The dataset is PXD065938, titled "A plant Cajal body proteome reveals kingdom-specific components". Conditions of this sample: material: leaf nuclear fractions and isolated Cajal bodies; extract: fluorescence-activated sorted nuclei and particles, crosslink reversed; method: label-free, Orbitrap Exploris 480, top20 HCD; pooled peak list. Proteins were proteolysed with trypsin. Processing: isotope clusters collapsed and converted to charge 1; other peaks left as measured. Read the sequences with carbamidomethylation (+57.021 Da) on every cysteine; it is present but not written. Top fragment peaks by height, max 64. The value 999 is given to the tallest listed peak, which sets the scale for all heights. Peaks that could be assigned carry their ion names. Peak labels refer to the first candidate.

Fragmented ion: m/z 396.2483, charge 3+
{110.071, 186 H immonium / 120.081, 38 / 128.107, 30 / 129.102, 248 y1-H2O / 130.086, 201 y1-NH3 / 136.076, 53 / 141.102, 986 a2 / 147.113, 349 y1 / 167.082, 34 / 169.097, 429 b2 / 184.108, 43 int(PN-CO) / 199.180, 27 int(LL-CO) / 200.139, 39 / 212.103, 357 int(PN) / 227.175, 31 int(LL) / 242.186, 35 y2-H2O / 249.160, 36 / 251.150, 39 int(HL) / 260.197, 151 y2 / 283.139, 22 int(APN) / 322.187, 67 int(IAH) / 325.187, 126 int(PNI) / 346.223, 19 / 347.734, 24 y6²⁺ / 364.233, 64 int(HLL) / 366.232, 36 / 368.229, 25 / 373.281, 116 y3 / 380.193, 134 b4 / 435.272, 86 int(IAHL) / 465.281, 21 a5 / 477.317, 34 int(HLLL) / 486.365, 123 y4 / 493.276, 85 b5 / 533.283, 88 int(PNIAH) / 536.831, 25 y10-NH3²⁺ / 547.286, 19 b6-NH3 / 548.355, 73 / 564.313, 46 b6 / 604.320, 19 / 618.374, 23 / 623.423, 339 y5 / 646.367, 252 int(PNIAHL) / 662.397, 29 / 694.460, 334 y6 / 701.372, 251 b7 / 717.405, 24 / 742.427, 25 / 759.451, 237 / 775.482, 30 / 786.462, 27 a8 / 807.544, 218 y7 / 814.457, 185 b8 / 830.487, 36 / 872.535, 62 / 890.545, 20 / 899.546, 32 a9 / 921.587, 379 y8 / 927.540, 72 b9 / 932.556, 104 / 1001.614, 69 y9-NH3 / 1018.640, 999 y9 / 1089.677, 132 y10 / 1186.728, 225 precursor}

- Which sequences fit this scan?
  * PAPNIAHLLLK (confidence 99%)

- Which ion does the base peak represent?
  Peak m/z 1018.640 -> y9: the last 9 residues (PNIAHLLLK), charge 1+.

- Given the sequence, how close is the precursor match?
  -0.3 ppm, based on a calculated m/z of 396.2484.